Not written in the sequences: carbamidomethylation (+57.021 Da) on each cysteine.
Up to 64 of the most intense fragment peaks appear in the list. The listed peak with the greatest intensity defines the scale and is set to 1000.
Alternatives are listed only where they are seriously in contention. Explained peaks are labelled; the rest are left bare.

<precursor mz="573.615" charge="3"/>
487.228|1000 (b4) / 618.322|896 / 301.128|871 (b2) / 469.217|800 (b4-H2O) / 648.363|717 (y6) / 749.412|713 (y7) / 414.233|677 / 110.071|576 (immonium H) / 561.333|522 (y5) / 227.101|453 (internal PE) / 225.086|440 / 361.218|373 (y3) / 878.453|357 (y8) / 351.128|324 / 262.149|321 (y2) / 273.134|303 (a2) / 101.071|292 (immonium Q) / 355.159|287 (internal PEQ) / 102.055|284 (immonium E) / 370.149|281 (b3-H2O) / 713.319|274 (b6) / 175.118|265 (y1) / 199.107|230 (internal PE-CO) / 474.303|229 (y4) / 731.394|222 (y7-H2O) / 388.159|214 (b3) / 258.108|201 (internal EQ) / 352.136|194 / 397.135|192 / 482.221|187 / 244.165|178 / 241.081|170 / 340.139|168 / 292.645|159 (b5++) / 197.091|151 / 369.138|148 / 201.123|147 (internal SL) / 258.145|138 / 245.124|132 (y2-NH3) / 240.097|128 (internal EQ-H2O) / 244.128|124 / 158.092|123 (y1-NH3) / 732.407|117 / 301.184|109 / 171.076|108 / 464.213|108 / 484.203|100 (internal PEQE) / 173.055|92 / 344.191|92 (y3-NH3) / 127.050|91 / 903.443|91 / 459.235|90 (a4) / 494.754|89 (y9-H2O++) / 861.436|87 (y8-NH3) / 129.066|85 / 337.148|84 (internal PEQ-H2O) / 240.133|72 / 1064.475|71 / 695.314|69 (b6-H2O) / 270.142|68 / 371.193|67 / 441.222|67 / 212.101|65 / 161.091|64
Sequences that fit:
  HYSVPEQETSSLVSR (confidence 0.99)
Mods: none; Formula: C73H115N21O27; Cleavages seen: 13 of 14; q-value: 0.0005

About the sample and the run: Proteins were subjected to digestion with trypsin. Mass spectrometer Q Exactive, fragmentation HCD.